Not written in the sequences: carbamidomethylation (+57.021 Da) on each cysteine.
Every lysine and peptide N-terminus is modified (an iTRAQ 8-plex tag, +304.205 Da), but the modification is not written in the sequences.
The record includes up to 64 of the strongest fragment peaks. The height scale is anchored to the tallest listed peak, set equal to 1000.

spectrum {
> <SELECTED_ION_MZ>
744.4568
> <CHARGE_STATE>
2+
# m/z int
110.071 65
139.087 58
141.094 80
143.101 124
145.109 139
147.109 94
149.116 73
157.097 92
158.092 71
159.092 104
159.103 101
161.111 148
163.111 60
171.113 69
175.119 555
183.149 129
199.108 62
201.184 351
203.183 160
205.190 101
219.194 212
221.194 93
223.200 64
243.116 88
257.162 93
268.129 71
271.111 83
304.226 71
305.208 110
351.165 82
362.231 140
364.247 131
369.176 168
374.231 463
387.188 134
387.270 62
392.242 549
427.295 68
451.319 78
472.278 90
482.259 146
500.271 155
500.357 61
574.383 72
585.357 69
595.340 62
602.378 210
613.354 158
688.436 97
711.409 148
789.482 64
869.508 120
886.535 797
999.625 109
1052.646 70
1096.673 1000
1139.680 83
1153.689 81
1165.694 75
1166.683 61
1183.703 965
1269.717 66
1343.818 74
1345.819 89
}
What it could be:
1. SPIPTSTLLVR | very strong
PTMs: only the fixed ones; Chemical formula: C60[13C]7H118N17[15N]O19; Precursor error: -2.4 ppm; Matched intensity: 43%; Order not fixed by the main ion series: S6-T7, L9-V10
Matched peaks: {"y10": 1096.673, "y8": 886.535, "y1": 175.119, "b1": 392.242, "b3": 602.378, "int(PTSTLL)": 613.354, "int(PTSTL)": 500.271, "int(PTST)": 387.188, "a1": 364.247, "b6-H2O": 869.508, "y9": 999.625, "y6": 688.436, "y2-NH3": 257.162, "a3": 574.383, "y1-NH3": 158.092, "y7": 789.482, "y3": 387.270, "y4": 500.357}

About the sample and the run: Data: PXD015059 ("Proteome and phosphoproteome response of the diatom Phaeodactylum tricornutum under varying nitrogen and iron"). Sample origin: Phaeodactylum tricornutum. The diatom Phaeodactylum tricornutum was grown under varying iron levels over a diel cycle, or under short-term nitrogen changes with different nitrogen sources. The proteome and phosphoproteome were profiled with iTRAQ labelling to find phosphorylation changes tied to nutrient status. Proteolysis was carried out with trypsin. Instrument for these spectra: LTQ Orbitrap Velos.